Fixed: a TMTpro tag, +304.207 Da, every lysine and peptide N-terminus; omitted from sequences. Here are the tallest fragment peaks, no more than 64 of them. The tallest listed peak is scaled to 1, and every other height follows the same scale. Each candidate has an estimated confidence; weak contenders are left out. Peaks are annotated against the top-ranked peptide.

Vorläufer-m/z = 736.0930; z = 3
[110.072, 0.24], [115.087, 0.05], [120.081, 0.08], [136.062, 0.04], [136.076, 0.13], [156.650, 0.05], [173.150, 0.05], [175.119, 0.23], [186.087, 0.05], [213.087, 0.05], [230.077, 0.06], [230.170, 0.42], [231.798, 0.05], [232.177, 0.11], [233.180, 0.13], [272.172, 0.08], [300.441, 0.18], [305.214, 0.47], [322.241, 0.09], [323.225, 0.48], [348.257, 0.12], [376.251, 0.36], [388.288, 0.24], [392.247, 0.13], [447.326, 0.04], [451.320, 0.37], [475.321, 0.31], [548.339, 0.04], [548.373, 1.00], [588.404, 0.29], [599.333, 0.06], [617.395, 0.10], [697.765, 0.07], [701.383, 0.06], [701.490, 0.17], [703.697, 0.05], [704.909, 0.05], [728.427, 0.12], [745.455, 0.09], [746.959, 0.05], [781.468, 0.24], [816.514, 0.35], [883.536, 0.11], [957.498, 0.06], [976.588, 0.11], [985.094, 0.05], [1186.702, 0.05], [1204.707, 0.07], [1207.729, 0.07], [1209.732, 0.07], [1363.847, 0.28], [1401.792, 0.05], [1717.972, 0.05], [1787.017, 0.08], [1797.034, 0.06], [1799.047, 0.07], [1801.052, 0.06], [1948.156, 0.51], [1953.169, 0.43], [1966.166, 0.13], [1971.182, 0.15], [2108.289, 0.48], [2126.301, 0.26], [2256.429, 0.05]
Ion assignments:
* 451.320 = y1
* 548.373 = y2
* 376.251 = b1
* 475.321 = b2
* 588.404 = b3
* 701.490 = b4
* 816.514 = b5
* 1363.847 = b7
* 617.395 = y3-98
* 745.455 = y4-98
* 348.257 = a1
* 447.326 = a2
* 305.214 = intact tag
Rank 1: AVLIDKDQS(+79.97)PK
Reliability: secure
Lower-ranked matches: none close
Mass error: -0.9 ppm; Bonds covered: 8 of 10; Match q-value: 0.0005; Source protein: 3-hydroxyisobutyryl-CoA hydrolase, mitochondrial (HIBCH, Q6NVY1); Position in protein: 348-358; Order not shown by the fragments: K6-D7, Q8-S9

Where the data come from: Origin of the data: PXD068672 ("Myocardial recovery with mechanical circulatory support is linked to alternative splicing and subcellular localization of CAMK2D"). Biological source: Homo sapiens. Digestion protease: trypsin. The experiment used Q Exactive HF-X as its mass spectrometer. Fragment m/z values are singly charged equivalents where a charge could be assigned, and as recorded otherwise.